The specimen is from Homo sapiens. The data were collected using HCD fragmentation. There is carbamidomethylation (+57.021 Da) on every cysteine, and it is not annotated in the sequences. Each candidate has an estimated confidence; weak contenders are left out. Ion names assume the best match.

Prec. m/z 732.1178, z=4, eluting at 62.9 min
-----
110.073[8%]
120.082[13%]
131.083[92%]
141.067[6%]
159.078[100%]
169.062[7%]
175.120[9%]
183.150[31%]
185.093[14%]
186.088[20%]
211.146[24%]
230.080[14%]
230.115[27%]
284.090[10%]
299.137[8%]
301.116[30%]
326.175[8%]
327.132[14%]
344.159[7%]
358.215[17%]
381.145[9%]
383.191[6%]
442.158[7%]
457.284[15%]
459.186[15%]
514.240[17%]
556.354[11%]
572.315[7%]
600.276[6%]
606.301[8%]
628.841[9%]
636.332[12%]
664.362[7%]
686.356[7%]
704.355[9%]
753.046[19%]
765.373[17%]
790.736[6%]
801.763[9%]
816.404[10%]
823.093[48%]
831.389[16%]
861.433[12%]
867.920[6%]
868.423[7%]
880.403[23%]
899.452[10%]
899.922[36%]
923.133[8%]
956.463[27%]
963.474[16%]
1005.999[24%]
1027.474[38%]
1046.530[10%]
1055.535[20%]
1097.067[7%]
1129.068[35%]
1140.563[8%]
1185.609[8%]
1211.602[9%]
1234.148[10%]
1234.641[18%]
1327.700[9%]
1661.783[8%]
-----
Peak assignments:
* 175.12 = y1 +R
* 636.33 = y4 +WM(+15.99)K
* 765.37 = y5 +E
* 383.19 = y5(2+)
* 880.40 = y6 +D
* 1027.47 = y7 +F
* 514.24 = y7(2+)
* 1140.56 = y8 +I
* 1211.60 = y9 +A
* 606.30 = y9(2+)
* 1661.78 = y13
* 831.39 = y13(2+)
* 899.92 = y14(2+) +H
* 600.28 = y14(3+)
* 956.46 = y15(2+) +L
* 1006.00 = y16(2+) +V
* 1055.54 = y17(2+) +V
* 1129.07 = y18(2+) +F
* 753.05 = y18(3+)
* 1185.61 = y19(2+) +I
* 790.74 = y19(3+)
* 823.09 = y20(3+) +P
* 861.43 = y21(3+) +D
* 899.45 = y22(3+) +N
* 923.13 = y23(3+) +A
* 159.08 = b2 +SA
* 230.12 = b3 +A
* 344.16 = b4 +N
* 459.19 = b5 +D
* 816.40 = y6-CH4SO
* 963.47 = y7-CH4SO
* 867.92 = y14-CH4SO(2+)
* 1046.53 = y17-H2O(2+)
* 1097.07 = y18-CH4SO(2+)
* 141.07 = b2-H2O
* 327.13 = b4-NH3
* 442.16 = b5-NH3
* 131.08 = a2
* 183.15 = int. PI-CO
* 186.09 = int. AN
* 211.15 = int. PI
* 230.08 = int. ND
* 301.12 = int. AND
* 326.18 = int. DPI
* 358.22 = int. PIF
* 457.28 = int. PIFV
* 556.35 = int. PIFVV
* 110.07 = imm(H)
* 120.08 = imm(F)
* 868.42 = y14-CH4SO(2+) iso1
Sequences that fit: {"SAANDPIFVVLHSFTDAIFDEWM(+15.99)KR": 0.99}
PTMs: oxidation on M23; Chemical formula: C134H197N33O39S; Theoretical neutral mass: 2924.4167 Da; Mass error: +8.7 ppm; Intensity explained: 88%; Backbone bonds with an ion: 18 of 24; Precursor neutral mass: 2924.442 Da